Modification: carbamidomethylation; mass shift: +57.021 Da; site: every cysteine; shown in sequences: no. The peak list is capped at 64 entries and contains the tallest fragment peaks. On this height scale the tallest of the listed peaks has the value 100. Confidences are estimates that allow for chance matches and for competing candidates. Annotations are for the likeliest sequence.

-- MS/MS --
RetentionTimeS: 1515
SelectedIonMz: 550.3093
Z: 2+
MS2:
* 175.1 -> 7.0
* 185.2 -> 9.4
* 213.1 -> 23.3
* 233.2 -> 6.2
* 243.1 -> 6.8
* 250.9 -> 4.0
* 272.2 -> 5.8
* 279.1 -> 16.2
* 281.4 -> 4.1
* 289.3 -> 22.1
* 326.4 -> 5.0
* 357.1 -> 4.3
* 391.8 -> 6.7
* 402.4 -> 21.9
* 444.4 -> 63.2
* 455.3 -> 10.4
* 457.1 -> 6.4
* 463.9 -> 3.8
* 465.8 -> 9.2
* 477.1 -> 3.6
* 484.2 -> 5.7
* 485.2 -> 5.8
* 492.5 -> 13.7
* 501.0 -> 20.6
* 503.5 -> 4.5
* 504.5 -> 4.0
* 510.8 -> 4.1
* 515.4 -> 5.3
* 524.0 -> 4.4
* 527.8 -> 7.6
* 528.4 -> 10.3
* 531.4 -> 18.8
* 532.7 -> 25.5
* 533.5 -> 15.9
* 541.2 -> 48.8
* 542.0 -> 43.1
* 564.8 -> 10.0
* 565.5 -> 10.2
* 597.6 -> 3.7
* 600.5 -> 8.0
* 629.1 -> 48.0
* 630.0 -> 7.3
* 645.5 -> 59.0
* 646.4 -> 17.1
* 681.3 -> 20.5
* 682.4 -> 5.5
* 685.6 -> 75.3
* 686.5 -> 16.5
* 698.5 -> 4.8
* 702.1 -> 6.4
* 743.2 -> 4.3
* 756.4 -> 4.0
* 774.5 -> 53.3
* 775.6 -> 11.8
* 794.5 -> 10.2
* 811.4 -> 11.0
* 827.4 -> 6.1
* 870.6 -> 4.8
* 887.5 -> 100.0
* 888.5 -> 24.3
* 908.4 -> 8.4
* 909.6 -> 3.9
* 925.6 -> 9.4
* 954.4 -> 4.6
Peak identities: y1+ 175.1; y2+ 289.3; y3+ 402.4; y4+ 531.4; y5+ 645.5; y6+ 774.5; y7+ 887.5; y7++ 444.4; y8++ 501.0; b2+ 213.1; b3+ 326.4; b4+ 455.3; b6+ 698.5; b7+ 811.4; b8+ 925.6; y2-NH3+ 272.2; y6-H2O+ 756.4; y7-NH3+ 870.6; b7-NH3+ 794.5; a2+ 185.2; p-H2O++ 541.2; y5+ iso1 646.4; y6+ iso1 775.6; y7+ iso1 888.5
Suggested sequence: VLLENELNR (0.99)
PTMs: none
Elemental formula: C47H82N14O16
Monoisotopic mass: 1098.6033 Da
Precursor mass error: +0.7 ppm
Matched intensity: 55%
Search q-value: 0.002
Residues the ladder does not order: none

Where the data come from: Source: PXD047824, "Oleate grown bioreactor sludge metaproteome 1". Sample conditions: organism: bioreactor sludge microbial community; material: anaerobic bioreactor sludge; treatment: oleate (C18:1); medium: oleate; extract: SDS-PAGE gel fraction, trypsin digest; method: nanoLC-MS/MS, LTQ-Orbitrap. Protease: trypsin. The data were collected using CID fragmentation. Fragment m/z values are accurate only to about 0.5.